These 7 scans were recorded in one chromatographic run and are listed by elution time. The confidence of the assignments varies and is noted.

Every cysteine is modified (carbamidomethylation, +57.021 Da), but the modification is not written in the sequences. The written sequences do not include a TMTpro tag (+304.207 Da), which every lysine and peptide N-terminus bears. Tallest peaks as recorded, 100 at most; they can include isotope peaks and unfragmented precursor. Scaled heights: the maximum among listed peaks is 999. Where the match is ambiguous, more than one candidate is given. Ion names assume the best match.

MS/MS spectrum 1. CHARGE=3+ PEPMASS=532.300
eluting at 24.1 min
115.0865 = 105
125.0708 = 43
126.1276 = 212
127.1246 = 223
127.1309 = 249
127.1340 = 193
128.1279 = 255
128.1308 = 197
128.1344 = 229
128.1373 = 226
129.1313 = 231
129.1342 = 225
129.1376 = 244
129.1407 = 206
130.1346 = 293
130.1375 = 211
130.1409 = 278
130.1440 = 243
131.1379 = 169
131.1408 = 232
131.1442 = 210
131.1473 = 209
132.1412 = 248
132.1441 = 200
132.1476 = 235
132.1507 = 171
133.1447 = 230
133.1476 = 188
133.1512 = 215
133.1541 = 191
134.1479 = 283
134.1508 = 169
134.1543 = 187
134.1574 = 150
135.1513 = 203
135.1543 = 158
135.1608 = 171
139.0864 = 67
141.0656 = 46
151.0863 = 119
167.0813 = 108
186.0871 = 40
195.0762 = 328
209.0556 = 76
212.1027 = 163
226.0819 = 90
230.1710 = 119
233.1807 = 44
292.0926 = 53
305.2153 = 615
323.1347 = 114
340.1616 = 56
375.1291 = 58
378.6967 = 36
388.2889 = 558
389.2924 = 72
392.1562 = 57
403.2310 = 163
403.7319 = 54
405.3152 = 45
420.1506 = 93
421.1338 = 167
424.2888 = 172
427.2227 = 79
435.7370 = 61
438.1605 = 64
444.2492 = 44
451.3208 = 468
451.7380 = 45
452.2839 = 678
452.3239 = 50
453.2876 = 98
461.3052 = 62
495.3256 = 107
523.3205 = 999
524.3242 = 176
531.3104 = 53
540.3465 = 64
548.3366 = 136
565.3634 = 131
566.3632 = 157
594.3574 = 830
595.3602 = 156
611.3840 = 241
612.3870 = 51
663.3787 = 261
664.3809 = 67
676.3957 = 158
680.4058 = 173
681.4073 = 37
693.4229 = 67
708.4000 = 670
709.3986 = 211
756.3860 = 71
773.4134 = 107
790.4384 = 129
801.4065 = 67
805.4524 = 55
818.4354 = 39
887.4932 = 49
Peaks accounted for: nothing assigned
Proposed peptide: no peptide assigned

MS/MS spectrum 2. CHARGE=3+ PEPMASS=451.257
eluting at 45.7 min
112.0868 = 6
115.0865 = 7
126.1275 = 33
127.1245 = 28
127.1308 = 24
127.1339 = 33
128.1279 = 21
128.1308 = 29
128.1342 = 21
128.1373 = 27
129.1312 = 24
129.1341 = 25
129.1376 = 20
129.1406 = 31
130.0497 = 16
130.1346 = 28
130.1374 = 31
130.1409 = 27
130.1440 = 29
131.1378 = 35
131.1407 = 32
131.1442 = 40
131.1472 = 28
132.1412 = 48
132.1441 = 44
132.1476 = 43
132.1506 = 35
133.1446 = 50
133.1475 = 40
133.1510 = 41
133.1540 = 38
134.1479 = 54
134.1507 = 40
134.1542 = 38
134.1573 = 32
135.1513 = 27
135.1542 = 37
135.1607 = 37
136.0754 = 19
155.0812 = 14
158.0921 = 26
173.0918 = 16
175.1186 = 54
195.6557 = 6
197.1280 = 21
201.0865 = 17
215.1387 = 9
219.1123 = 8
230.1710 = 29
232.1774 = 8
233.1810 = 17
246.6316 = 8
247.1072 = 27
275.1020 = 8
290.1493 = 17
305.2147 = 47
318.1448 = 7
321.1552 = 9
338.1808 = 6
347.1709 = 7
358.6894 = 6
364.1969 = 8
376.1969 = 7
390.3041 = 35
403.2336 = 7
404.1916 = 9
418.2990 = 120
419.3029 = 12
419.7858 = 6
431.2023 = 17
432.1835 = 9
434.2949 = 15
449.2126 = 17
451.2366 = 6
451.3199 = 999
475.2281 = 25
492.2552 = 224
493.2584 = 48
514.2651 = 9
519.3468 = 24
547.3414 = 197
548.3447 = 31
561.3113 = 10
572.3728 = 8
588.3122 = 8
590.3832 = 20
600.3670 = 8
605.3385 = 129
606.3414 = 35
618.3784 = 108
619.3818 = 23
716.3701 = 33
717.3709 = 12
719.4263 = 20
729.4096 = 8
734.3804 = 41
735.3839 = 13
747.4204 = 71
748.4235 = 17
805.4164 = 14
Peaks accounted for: nothing assigned
Proposed peptide: unknown

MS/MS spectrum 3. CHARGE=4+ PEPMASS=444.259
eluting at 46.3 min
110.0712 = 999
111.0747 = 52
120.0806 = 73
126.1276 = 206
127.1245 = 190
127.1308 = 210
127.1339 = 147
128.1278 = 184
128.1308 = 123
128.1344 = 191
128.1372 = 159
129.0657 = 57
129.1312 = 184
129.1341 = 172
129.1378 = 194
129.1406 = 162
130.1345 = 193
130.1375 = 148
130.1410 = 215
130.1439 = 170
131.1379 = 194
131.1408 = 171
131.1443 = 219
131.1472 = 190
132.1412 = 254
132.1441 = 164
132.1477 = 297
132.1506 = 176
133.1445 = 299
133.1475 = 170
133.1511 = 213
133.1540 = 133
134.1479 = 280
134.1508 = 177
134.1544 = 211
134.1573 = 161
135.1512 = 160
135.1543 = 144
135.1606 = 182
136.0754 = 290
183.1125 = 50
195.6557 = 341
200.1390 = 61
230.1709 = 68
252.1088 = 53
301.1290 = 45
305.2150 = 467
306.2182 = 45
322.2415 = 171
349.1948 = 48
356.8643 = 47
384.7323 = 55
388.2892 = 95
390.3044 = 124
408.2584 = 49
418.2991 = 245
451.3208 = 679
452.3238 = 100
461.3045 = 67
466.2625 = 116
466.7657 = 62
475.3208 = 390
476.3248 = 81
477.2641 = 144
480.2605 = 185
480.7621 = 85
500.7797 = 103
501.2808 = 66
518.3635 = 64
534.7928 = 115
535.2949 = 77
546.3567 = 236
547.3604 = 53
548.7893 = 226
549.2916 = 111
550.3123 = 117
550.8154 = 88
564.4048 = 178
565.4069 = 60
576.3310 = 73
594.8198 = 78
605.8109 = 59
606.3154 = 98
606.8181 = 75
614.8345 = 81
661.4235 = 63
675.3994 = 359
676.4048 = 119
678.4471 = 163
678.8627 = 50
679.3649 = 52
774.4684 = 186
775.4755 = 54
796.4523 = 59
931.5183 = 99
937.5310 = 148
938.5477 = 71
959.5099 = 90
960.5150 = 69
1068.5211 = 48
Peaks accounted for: nothing assigned
Proposed peptide: not identified

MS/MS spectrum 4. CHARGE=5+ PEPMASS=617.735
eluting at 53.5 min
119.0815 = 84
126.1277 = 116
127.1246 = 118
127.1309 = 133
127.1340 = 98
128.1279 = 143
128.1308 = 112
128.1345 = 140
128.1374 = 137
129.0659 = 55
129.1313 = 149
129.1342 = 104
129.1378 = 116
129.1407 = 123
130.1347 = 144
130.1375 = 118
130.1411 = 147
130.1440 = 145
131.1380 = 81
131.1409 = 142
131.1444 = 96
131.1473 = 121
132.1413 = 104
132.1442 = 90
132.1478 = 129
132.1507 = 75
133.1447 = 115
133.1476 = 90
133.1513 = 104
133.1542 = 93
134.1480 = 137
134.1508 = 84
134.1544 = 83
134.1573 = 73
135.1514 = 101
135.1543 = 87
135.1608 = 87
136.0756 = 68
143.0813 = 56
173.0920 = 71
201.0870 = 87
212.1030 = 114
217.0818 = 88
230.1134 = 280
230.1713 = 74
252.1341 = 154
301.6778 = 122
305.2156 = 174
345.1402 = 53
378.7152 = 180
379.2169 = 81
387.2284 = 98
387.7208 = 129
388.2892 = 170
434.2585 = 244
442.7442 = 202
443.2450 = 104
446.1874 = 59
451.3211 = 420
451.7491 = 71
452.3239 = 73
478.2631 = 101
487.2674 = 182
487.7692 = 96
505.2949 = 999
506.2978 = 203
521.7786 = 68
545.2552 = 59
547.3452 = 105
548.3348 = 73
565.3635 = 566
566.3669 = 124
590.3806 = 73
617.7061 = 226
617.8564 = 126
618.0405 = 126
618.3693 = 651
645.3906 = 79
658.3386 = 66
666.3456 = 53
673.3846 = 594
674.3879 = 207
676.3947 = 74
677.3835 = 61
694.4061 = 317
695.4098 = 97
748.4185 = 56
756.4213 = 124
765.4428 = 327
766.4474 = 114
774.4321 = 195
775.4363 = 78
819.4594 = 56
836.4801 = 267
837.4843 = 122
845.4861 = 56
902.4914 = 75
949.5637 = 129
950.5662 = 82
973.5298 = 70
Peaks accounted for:
451.32,y1 +K
565.36,y2 +N
694.41,y3 +E
765.44,y4 +A
836.48,y5 +A
949.56,y6 +L
434.26,b1 +E
505.29,b2 +A
673.38,b4 +PA
774.43,b5 +T
902.49,b6 +Q
973.53,b7 +A
548.33,y2-NH3
676.39,y3-H2O
677.38,y3-NH3
748.42,y4-NH3
819.46,y5-NH3
756.42,b5-H2O
645.39,a4
143.08,int(AA)
173.09,int(AT)
201.09,int(AE)
212.10,int(TQ-H2O)
217.08,int(TD)
230.11,int(TQ)
345.14,int(DTQ)
446.19,int(TDTQ)
305.22,tag ion
126.13,reporter ion
127.12,reporter ion
127.13,reporter ion
127.13,reporter ion
128.13,reporter ion
128.13,reporter ion
128.13,reporter ion
128.14,reporter ion
129.13,reporter ion
129.13,reporter ion
129.14,reporter ion
129.14,reporter ion
130.13,reporter ion
130.14,reporter ion
130.14,reporter ion
130.14,reporter ion
131.14,reporter ion
131.14,reporter ion
131.14,reporter ion
131.15,reporter ion
132.14,reporter ion
132.14,reporter ion
132.15,reporter ion
132.15,reporter ion
133.14,reporter ion
133.15,reporter ion
133.15,reporter ion
133.15,reporter ion
134.15,reporter ion
134.15,reporter ion
134.15,reporter ion
134.16,reporter ion
135.15,reporter ion
135.15,reporter ion
135.16,reporter ion
452.32,y1 13C
506.30,b2 13C
566.37,y2 13C
674.39,b4 13C
695.41,y3 13C
766.45,y4 13C
775.44,b5 13C
837.48,y5 13C
950.57,y6 13C
Proposed peptide: EAPATQASSTTQLTDTQVLAAENK at M+1
Estimated confidence: secure

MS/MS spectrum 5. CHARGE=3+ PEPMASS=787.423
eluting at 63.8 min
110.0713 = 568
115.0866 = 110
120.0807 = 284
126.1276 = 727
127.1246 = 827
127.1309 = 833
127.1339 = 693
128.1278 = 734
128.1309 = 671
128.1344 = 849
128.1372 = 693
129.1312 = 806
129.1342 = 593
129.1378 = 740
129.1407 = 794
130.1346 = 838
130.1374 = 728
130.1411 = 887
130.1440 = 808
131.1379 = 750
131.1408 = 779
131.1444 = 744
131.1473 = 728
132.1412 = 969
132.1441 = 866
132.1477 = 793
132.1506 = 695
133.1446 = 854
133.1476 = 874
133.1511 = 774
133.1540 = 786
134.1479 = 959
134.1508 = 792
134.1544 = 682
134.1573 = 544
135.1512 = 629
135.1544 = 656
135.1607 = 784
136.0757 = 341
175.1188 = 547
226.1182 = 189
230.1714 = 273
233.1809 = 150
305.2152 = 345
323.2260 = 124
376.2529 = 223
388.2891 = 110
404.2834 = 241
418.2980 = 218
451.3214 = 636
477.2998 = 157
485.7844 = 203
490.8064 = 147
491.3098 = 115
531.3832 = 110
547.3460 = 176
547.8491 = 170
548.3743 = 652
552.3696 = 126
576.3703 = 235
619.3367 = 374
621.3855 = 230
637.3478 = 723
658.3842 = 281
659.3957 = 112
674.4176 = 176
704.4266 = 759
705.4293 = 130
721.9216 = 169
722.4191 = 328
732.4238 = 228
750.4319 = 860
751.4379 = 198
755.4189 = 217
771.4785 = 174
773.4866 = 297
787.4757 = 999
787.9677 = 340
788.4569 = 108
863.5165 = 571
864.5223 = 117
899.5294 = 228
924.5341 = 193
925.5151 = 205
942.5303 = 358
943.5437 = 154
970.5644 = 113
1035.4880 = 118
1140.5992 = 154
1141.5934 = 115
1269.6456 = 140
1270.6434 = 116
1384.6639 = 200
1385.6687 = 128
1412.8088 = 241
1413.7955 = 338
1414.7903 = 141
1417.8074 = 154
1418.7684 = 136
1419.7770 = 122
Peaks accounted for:
175.12,y1 +R
942.53,y8
1140.60,y10 +S[-18.0106]E
1269.65,y11 +E
1384.66,y12 +D
376.25,b1 +A
637.35,b4 +SSS
750.43,b5 +I
863.52,b6 +L
924.53,y8-H2O
925.52,y8-NH3
619.34,b4-H2O
732.42,b5-H2O
305.22,tag ion
126.13,reporter ion
127.12,reporter ion
127.13,reporter ion
127.13,reporter ion
128.13,reporter ion
128.13,reporter ion
128.13,reporter ion
128.14,reporter ion
129.13,reporter ion
129.13,reporter ion
129.14,reporter ion
129.14,reporter ion
130.13,reporter ion
130.14,reporter ion
130.14,reporter ion
130.14,reporter ion
131.14,reporter ion
131.14,reporter ion
131.14,reporter ion
131.15,reporter ion
132.14,reporter ion
132.14,reporter ion
132.15,reporter ion
132.15,reporter ion
133.14,reporter ion
133.15,reporter ion
133.15,reporter ion
133.15,reporter ion
134.15,reporter ion
134.15,reporter ion
134.15,reporter ion
134.16,reporter ion
135.15,reporter ion
135.15,reporter ion
135.16,reporter ion
751.44,b5 13C
864.52,b6 13C
1141.59,y10 13C
1270.64,y11 13C
1385.67,y12 13C
Proposed peptide: ASSSILIDES[-18.0106]EPTTNIQIR
Estimated confidence: uncertain
Runners-up: ASSSILIDESE[-18.0106]PTTNIQIR (outside chance)
Positional isomers that this scan does not fully resolve.

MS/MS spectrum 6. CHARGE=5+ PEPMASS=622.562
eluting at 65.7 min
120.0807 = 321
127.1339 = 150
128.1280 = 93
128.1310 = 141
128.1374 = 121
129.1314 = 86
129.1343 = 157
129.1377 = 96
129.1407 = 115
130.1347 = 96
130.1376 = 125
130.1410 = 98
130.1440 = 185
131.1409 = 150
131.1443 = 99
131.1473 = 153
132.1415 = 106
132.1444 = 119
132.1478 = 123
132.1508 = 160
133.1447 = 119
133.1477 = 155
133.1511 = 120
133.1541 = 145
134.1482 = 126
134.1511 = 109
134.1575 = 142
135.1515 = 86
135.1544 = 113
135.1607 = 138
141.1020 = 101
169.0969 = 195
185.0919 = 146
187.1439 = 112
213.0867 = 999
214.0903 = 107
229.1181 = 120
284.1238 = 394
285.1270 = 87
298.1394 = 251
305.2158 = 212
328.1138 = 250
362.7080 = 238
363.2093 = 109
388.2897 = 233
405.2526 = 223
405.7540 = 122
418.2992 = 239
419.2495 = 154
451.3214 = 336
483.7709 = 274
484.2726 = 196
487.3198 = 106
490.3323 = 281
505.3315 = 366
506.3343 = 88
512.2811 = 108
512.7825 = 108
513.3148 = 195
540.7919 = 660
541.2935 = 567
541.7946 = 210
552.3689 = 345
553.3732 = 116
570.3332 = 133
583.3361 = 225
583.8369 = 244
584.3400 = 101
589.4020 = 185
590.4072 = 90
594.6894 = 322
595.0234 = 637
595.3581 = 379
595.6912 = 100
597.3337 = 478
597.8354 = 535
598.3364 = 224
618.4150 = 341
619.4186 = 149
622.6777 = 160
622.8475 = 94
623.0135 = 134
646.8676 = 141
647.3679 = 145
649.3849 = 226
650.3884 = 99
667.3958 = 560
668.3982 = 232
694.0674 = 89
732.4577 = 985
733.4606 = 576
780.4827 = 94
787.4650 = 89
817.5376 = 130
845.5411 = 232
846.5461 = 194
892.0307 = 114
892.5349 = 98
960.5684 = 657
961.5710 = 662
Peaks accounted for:
451.32,y1 +K
552.37,y2 +T
780.48,y4 +ID
513.31,b2 +AH
570.33,b3 +G
362.71,b5²⁺ +PG
419.25,b6²⁺ +L
483.77,b7²⁺ +E
512.28,b8²⁺ +G
540.79,b9²⁺ +G
597.33,b10²⁺ +L
646.87,b11²⁺ +V
594.69,b13³⁺ +GK
649.38,y3-H2O
298.14,int(PAE)
589.40,int(VGK)
120.08,immonium F
305.22,tag ion
127.13,reporter ion
128.13,reporter ion
128.13,reporter ion
128.14,reporter ion
129.13,reporter ion
129.13,reporter ion
129.14,reporter ion
129.14,reporter ion
130.13,reporter ion
130.14,reporter ion
130.14,reporter ion
130.14,reporter ion
131.14,reporter ion
131.14,reporter ion
131.15,reporter ion
132.14,reporter ion
132.14,reporter ion
132.15,reporter ion
132.15,reporter ion
133.14,reporter ion
133.15,reporter ion
133.15,reporter ion
133.15,reporter ion
134.15,reporter ion
134.15,reporter ion
134.16,reporter ion
135.15,reporter ion
135.15,reporter ion
135.16,reporter ion
363.21,b5²⁺ 13C
484.27,b7²⁺ 13C
512.78,b8²⁺ 13C
541.29,b9²⁺ 13C
541.79,b9²⁺ 13C2
553.37,y2 13C
590.41,int(VGK) 13C
595.02,b13³⁺ 13C
595.36,b13³⁺ 13C2
595.69,b13³⁺ 13C3
597.84,b10²⁺ 13C
598.34,b10²⁺ 13C2
647.37,b11²⁺ 13C
650.39,y3-H2O 13C
Proposed peptide: AHGPGLEGGLVGKPAEFTIDTK at M+2
Estimated confidence: secure

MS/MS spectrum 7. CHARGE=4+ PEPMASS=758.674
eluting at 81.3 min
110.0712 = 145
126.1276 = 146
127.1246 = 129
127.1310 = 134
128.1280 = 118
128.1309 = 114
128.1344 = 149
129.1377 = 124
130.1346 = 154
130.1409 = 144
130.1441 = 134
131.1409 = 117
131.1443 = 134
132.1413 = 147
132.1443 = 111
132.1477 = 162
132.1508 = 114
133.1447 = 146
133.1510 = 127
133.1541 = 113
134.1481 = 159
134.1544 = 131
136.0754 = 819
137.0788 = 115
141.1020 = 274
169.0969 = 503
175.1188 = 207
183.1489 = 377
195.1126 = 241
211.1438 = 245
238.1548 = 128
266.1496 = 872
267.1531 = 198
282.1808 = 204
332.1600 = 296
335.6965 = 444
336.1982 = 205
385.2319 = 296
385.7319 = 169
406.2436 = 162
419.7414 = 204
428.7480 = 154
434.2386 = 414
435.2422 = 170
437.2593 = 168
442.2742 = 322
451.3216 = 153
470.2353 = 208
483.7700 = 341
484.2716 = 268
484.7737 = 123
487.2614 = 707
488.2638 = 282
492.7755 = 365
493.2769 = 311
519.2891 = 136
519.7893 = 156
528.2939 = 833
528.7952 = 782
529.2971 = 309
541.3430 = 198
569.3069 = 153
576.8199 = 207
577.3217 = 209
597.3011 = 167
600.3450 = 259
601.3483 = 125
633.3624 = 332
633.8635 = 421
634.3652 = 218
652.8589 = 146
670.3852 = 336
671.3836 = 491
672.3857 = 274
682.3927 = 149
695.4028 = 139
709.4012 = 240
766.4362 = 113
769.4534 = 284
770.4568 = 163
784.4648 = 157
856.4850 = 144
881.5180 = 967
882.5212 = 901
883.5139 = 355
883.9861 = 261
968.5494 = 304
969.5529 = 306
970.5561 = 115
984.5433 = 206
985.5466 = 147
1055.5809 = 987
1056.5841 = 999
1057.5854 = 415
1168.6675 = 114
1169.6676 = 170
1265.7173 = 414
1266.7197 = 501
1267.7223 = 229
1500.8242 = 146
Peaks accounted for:
175.12,y1 +R
487.26,y4 +PSQ
600.35,y5 +L
671.38,y6 +A
784.46,y7 +L
881.52,y8 +P
968.55,y9 +S
1168.67,y11 +LS
442.27,b1 +H
541.34,b2 +V
670.39,b3 +E
335.70,b3²⁺
769.45,b4 +V
385.23,b4²⁺
856.49,b5 +S
428.75,b5²⁺
984.54,b6 +Q
492.78,b6²⁺
1055.58,b7 +A
528.29,b7²⁺
576.82,b8²⁺ +P
1265.72,b9 +L
633.36,b9²⁺
470.24,y4-NH3
419.74,b5-H2O²⁺
483.77,b6-H2O²⁺
519.29,b7-H2O²⁺
141.10,int(AP-CO)
169.10,int(AP)
183.15,int(PL-CO)
195.11,int(PP)
211.14,int(PL)
266.15,int(PPA)
282.18,int(APL)
332.16,int(PAY)
434.24,int(PPAPA)
597.30,int(PPAPAY)
110.07,immonium H
136.08,immonium Y
126.13,reporter ion
127.12,reporter ion
127.13,reporter ion
128.13,reporter ion
128.13,reporter ion
128.13,reporter ion
129.14,reporter ion
130.13,reporter ion
130.14,reporter ion
130.14,reporter ion
131.14,reporter ion
131.14,reporter ion
132.14,reporter ion
132.14,reporter ion
132.15,reporter ion
132.15,reporter ion
133.14,reporter ion
133.15,reporter ion
133.15,reporter ion
134.15,reporter ion
134.15,reporter ion
137.08,immonium Y 13C
267.15,int(PPA) 13C
336.20,b3²⁺ 13C
385.73,b4²⁺ 13C
435.24,int(PPAPA) 13C
484.27,b6-H2O²⁺ 13C
484.77,b6-H2O²⁺ 13C2
488.26,y4 13C
493.28,b6²⁺ 13C
519.79,b7-H2O²⁺ 13C
528.80,b7²⁺ 13C
529.30,b7²⁺ 13C2
577.32,b8²⁺ 13C
601.35,y5 13C
633.86,b9²⁺ 13C
634.37,b9²⁺ 13C2
672.39,y6 13C
770.46,b4 13C
882.52,y8 13C
969.55,y9 13C
970.56,y9 13C2
985.55,b6 13C
1056.58,b7 13C
1057.59,b7 13C2
1169.67,y11 13C
1266.72,b9 13C
1267.72,b9 13C2
Proposed peptide: HVEVSQAPLPPAPAYLSSPLALPSQR at M+2
Estimated confidence: secure

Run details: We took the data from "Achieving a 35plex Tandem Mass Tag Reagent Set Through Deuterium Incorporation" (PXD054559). The biological material was derived from Homo sapiens. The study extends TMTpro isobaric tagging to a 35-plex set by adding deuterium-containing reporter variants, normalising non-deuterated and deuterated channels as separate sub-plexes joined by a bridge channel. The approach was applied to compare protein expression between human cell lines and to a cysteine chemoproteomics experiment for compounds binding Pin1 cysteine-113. Sample details: material: cells. Digestion of the proteins employed trypsin. Ion dissociation was performed by HCD.